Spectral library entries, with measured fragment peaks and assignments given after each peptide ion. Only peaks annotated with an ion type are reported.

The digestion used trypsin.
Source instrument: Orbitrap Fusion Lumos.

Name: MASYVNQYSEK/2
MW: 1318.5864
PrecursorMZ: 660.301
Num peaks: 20
129.102 28 y1-H2O
136.076 36 Imm-Y
147.113 26 y1
175.090 90 a2
203.085 53 b2
258.146 17 y2-H2O
259.130 28 y2-NH3
272.107 28 b3-H2O
290.118 36 b3
363.188 43 y3
406.174 17 int NQY
526.253 57 y4
637.284 22 y5-NH3
654.310 23 y5
751.331 17 y6-NH3
768.353 100 y6
867.421 94 y7
1030.483 35 y8
1117.518 80 y9
1188.562 28 y10
Confidence: confident, 99%

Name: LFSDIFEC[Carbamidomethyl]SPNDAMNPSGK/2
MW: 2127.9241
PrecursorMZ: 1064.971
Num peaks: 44
201.124 7 int DI-CO
204.135 16 y2
212.103 9 int PN
229.119 11 int DI
233.165 51 a2
235.108 5 int FS
261.160 42 b2
277.119 11 int FE
291.167 20 y3
298.140 17 int SDI-H2O
316.151 37 int SDI
327.130 19 int PND
332.124 13 int FSD-H2O
348.193 7 b3
350.135 32 int FSD
370.209 11 y4-H2O
376.187 6 int DIF
388.220 100 y4
390.205 5 int IFE
398.168 16 int PNDA
414.162 8 int SPND
435.223 12 a4
437.151 6 int FEC[Carbamidomethyl]
445.207 17 b4-H2O
463.219 35 b4
484.252 5 y5-H2O
502.262 48 y5
529.211 11 int PNDAM
548.309 15 a5
558.295 5 b5-H2O
576.303 6 b5
633.302 26 y6
643.253 25 int PNDAMN
704.340 31 y7
819.367 11 y8
1013.434 11 y10-NH3
1030.465 72 y10
1117.493 35 y11
1260.509 7 y12-NH3
1277.528 30 y12
1388.564 6 y13-H2O
1389.543 6 y13-NH3
1406.566 28 y13
1553.639 12 y14
Confidence: confident, 99%

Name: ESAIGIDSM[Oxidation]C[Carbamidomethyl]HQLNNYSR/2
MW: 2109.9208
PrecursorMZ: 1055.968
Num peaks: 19
175.118 16 y1
199.071 14 b2-H2O
217.082 6 b2
262.153 8 y2
270.109 28 b3-H2O
288.119 29 b3
425.212 9 y3
440.212 16 b5-H2O
522.235 10 y4-NH3
539.253 13 y4
653.299 25 y5
766.380 48 y6
894.442 33 y7
1023.967 14 prec-CH4SO^2
1031.499 61 y8
1191.522 23 y9
1361.596 62 y11-CH4SO
1476.618 39 y12-CH4SO
1646.724 100 y14-CH4SO
Confidence: confident, 99%

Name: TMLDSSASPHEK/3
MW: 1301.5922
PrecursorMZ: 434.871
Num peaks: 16
102.055 19 Imm-E
104.053 18 Imm-M
110.071 15 Imm-H
129.102 17 y1-H2O
147.113 17 y1
205.101 95 a2
233.096 28 b2
258.145 18 y2-H2O
276.157 13 y2
413.214 53 y3
492.255 11 y4-H2O
510.267 100 y4
597.300 32 y5
668.336 38 y6
755.365 28 y7
842.397 42 y8
Confidence: confident, 99%